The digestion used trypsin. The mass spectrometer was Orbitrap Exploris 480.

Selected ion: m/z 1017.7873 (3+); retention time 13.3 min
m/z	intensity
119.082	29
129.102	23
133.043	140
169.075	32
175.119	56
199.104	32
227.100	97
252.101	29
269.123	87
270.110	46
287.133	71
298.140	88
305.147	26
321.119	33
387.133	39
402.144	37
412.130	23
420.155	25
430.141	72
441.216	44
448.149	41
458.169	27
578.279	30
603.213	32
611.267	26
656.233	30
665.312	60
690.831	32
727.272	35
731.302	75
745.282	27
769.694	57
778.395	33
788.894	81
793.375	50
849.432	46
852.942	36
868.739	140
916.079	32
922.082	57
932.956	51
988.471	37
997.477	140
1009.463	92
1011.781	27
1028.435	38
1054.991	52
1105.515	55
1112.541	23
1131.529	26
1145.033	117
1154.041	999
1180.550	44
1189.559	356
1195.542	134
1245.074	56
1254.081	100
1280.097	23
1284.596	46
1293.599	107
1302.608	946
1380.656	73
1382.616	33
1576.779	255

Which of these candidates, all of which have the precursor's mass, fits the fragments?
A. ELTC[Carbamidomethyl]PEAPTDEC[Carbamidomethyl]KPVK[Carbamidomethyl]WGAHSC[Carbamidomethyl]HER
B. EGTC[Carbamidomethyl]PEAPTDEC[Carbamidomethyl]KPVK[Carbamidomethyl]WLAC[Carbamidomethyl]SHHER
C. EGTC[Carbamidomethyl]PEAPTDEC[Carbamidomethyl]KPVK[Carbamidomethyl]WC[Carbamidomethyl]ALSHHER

Pick C, EGTC[Carbamidomethyl]PEAPTDEC[Carbamidomethyl]KPVK[Carbamidomethyl]WC[Carbamidomethyl]ALSHHER. Matched ions (b and y): 2 for A, 22 for B and 24 for C.

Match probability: 0.90
Assignments: y1 175.119; y3 441.216; y4 578.279; y5 665.312; y6 778.395; y7 849.432; y8 1009.463; y9 1195.542; y10 1380.656; y10++ 690.831; y12 1576.779; y12++ 788.894; y13++ 852.942; y14++ 932.956; y15++ 997.477; y16++ 1054.991; y17++ 1105.515; y18++ 1154.041; y19++ 1189.559; y20++ 1254.081; y21++ 1302.608; y22++ 1382.616; y22+++ 922.082; b4 448.149; b7 745.282; y2-NH3 287.133; y15-H2O++ 988.471; y18-H2O++ 1145.033; y19-H2O++ 1180.550; y20-H2O++ 1245.074; y21-H2O++ 1293.599; b3-H2O 270.110; b4-H2O 430.141; b6-H2O 656.233; b7-H2O 727.272; a4 420.155; prec-H2O+++ 1011.781; int. PEA 298.140; int. C[Carbamidomethyl]PE 387.133; int. C[Carbamidomethyl]PEA 458.169; int. PEAPTD 611.267; int. PTDEC[Carbamidomethyl]K 731.302; imm(C(cam)) 133.043